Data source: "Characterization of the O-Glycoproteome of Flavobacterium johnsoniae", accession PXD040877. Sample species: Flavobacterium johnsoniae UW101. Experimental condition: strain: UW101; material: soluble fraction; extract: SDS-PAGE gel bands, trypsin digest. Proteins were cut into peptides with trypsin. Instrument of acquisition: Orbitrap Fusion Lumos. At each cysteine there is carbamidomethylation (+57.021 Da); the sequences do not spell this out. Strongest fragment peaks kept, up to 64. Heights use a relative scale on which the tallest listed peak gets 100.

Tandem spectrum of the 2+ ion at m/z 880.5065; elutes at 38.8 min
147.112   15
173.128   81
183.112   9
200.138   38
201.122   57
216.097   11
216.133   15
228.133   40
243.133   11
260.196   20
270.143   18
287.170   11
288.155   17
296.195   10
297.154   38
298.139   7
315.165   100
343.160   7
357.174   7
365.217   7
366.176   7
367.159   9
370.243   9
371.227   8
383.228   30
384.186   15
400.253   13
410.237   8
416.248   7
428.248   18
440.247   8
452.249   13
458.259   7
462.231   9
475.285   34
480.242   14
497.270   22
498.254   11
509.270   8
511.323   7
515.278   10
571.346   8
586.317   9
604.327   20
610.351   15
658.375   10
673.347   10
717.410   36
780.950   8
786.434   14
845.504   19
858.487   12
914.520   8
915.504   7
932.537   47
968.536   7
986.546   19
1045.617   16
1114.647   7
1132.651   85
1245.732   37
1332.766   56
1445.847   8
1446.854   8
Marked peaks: y1 +K = 147.11; y2 +L = 260.20; y4 +SQ = 475.29; y5 +E = 604.33; y6 +L = 717.41; y7 +K = 845.50; y8 +S = 932.54; y9 +I = 1045.62; y10 +S = 1132.65; y11 +I = 1245.73; y12 +S = 1332.77; y13 +L = 1445.85; b2 +SL = 201.12; b3 +N = 315.17; b4 +L = 428.25; b5 +S = 515.28; b9 = 915.50; y3-H2O = 370.24; y3-NH3 = 371.23; y4-NH3 = 458.26; y5-H2O = 586.32; y8-H2O = 914.52; y10-H2O = 1114.65; y12-NH3++ = 658.38; b2-H2O = 183.11; b3-H2O = 297.15; b3-NH3 = 298.14; b4-H2O = 410.24; b5-H2O = 497.27; b5-NH3 = 498.25; b6-H2O = 610.35; a2 = 173.13; a3 = 287.17; a4 = 400.25; int. LN-CO = 200.14; int. SQ = 216.10; int. SK = 216.13; int. LN = 228.13; int. LE = 243.13; int. SIS-H2O = 270.14; int. SIS = 288.16; int. SISK = 416.25; y13 isotope = 1446.85
Leading candidate: SLNLSISISKLESQLK - 0.99
PTMs: none
Formula: C77H138N20O26
Explained intensity: 82%
Bonds covered: 13 of 15
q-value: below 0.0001
Source protein: Candidate esterase Carbohydrate esterase family 4 (Fjoh_2522, A5FGW5)
Taxon: Flavobacterium johnsoniae
Neutral mass: 1758.998 Da
Residues whose order the peaks leave open: S1-L2, S13-Q14